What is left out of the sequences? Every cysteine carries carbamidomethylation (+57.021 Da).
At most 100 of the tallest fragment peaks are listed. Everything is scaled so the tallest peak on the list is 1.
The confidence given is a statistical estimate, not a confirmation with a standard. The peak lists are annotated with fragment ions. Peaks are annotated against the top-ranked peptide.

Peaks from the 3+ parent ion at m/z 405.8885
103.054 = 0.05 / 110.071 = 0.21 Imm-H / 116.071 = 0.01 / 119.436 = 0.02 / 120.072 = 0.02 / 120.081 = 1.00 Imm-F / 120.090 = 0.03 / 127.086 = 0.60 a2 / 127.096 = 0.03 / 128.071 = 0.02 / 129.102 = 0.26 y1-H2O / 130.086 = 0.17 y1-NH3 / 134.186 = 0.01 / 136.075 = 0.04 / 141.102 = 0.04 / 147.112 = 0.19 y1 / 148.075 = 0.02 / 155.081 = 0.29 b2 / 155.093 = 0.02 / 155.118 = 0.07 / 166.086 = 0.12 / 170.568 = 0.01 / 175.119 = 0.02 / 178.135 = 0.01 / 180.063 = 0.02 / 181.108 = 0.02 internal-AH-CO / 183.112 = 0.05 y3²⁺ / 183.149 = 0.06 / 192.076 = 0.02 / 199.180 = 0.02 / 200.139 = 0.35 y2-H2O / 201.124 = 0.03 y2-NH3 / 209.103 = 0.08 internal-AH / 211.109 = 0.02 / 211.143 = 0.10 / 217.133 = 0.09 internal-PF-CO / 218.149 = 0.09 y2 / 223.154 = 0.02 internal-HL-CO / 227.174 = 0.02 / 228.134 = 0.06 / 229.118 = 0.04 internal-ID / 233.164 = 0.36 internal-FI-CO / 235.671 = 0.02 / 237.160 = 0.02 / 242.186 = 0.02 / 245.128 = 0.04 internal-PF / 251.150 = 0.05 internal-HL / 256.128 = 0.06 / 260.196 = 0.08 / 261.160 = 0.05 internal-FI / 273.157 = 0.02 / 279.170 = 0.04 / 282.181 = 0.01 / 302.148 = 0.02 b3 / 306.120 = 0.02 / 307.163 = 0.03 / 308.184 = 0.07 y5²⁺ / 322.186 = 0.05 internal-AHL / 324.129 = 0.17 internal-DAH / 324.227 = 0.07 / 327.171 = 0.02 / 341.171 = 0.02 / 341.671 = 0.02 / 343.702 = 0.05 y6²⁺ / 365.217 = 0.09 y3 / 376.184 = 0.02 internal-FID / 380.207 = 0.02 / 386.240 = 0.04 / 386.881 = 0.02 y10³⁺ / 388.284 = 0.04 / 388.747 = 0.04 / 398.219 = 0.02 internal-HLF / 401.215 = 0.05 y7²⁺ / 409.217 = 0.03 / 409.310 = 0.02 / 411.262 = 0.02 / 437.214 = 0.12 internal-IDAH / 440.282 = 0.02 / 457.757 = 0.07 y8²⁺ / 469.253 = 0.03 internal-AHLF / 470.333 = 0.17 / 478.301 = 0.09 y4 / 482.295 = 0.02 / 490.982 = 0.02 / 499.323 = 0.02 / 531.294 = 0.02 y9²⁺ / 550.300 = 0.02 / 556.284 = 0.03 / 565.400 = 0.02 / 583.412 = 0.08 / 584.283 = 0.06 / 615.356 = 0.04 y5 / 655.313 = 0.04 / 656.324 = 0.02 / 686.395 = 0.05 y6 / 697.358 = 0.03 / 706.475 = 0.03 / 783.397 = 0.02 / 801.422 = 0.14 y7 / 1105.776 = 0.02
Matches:
- GPFIDAHLFAK: 99%
Monoisotopic mass: 1214.6448 Da
Precursor mass error: -0.9 ppm
Share of listed intensity explained: 70%
Bond coverage: 10 of 10
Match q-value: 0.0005
Measured neutral mass: 1214.644 Da
Stretches of unproven order: none

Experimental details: Protease: trypsin. Peptides were fragmented with HCD and the spectra were recorded on Q Exactive.